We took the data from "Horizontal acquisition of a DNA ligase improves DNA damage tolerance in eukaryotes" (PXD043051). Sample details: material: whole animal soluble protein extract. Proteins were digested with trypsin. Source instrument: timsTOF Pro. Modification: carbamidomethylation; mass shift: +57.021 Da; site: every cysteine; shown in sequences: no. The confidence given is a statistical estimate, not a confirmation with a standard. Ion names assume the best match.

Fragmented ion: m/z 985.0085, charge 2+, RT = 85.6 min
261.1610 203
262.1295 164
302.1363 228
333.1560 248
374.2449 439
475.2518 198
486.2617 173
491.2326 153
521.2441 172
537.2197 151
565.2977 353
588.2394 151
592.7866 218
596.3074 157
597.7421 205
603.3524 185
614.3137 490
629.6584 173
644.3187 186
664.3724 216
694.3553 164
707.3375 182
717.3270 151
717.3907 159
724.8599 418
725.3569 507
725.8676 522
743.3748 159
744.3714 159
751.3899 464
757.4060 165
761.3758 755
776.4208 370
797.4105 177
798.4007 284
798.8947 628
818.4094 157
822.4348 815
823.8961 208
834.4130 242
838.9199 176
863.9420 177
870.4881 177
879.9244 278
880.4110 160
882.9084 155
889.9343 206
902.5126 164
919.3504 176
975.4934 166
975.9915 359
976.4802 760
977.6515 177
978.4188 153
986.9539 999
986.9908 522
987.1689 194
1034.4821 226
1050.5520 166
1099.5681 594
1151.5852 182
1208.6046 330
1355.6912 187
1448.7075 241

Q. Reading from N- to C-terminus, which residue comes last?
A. K, that is, lysine.

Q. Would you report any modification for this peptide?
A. No, nothing to report.

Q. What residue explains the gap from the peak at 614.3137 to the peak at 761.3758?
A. They sit 147.0621 apart, and that matches phenylalanine (F) (residue mass 147.0684).

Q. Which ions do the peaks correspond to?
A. 565.2977 -> y5 | 664.3724 -> y6 +V | 751.3899 -> y7 +S | 822.4348 -> y8 +A | 1050.5520 -> y10 +DL | 1151.5852 -> y11 +T | 1208.6046 -> y12 +G | 1355.6912 -> y13 +F | 486.2617 -> b5 | 614.3137 -> b6 +Q | 761.3758 -> b7 +F | 818.4094 -> b8 +G | 1034.4821 -> b10 +TD | 834.4130 -> y16-H2O(2+) | 596.3074 -> b6-H2O | 743.3748 -> b7-H2O | 975.9915 -> precursor-H2O(2+) | 976.4802 -> precursor-NH3(2+) | 333.1560 -> internal QFG

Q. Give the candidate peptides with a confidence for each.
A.
* LVASDQFGTDLASVEAAFK	firm

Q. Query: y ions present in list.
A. y5, y6, y7, y8, y10, y11, y12 and y13.

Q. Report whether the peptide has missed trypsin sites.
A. No, none.

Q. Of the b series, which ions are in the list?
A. b5, b6, b7, b8 and b10.

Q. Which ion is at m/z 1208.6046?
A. The annotation at m/z 1208.6046 is y12, which stands for the last 12 residues (GTDLASVEAAFK), charge 1+.